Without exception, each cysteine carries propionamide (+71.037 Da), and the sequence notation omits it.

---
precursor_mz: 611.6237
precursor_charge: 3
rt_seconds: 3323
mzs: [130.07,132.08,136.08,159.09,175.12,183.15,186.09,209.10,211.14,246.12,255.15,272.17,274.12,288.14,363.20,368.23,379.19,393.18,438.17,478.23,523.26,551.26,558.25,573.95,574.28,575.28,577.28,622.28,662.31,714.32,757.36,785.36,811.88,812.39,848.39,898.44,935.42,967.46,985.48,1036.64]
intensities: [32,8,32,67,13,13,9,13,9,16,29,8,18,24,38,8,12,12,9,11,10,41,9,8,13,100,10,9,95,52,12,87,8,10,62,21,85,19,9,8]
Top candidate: AHDGGIYAISWSPDSTR 0.99
Modifications: none | Cleavages seen: 12 of 16 | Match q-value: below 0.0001 | From protein: WD repeat-containing protein 1 (WDR1, F1MTP5) | Position in protein: 249-265 | Organism: Bos taurus | Observed mass: 1831.849 Da
What each peak is: imm. Y 136.08, imm. W 159.09, y(1) 175.12, b(2) 209.10, internal SW-CO 246.12, internal SW 274.12, y(5)^2 288.14, y(3) 363.20, b(8)^2 393.18, b(5) 438.17, y(4) 478.23, a(6) 523.26, b(6) 551.26, y(5) 575.28, b(11)-H2O^2 577.28, y(6) 662.31, b(7) 714.32, a(8) 757.36, b(8) 785.36, y(7) 848.39, b(9) 898.44, y(8) 935.42, b(10)-H2O 967.46, b(10) 985.48

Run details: The sample was obtained from Bos taurus. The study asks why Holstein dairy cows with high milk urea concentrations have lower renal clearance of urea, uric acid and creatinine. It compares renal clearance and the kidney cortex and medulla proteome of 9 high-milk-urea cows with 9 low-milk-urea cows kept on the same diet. Conditions of this sample: strain: German Holstein; material: kidney cortex and medulla; medium: total mixed ration, 15% crude protein. The digesting enzyme was trypsin. Tandem mass spectra were obtained on Q Exactive HF.